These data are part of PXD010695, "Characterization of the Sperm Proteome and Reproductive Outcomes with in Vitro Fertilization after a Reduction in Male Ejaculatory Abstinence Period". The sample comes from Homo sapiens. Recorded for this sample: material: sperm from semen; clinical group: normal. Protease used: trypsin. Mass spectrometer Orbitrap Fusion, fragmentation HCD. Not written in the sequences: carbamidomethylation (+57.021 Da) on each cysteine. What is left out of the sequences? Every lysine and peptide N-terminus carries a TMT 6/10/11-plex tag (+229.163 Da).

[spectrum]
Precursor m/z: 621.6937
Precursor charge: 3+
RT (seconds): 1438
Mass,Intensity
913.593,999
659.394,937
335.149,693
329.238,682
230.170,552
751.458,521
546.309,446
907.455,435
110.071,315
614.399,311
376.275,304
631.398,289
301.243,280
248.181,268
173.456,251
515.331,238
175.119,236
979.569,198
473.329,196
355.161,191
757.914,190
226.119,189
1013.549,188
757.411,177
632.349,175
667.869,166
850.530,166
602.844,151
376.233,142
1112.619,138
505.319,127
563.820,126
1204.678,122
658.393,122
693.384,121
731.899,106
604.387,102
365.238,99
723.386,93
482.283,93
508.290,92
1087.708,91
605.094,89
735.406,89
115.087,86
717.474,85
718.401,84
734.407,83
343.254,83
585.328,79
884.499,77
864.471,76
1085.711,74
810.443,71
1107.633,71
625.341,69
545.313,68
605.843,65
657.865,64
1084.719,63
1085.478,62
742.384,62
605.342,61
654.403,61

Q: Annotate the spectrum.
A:
y1+: 175.119
y4+: 515.331
y5+: 614.399
y6+: 751.458
y6++: 376.233
y7+: 850.530
y8+: 979.569
y9+: 1107.633
y10+: 1204.678
y10++: 602.844
b4+: 546.309
b5+: 659.394
b7+: 884.499
b8+: 1013.549
b9+: 1112.619
b10++: 625.341
y9-H2O++: 545.313
a5+: 631.398
PQE internal: 355.161
immonium H: 110.071
whole tag: 230.170

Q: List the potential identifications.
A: GTTGLPQEVHVLNLR - 0.99

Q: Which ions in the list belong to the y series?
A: y1, y4, y5, y6, y7, y8, y9 and y10.

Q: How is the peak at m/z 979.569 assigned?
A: That peak, m/z 979.569, is y8+: the last 8 residues (EVHVLNLR), charge 1+.

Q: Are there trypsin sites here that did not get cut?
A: No.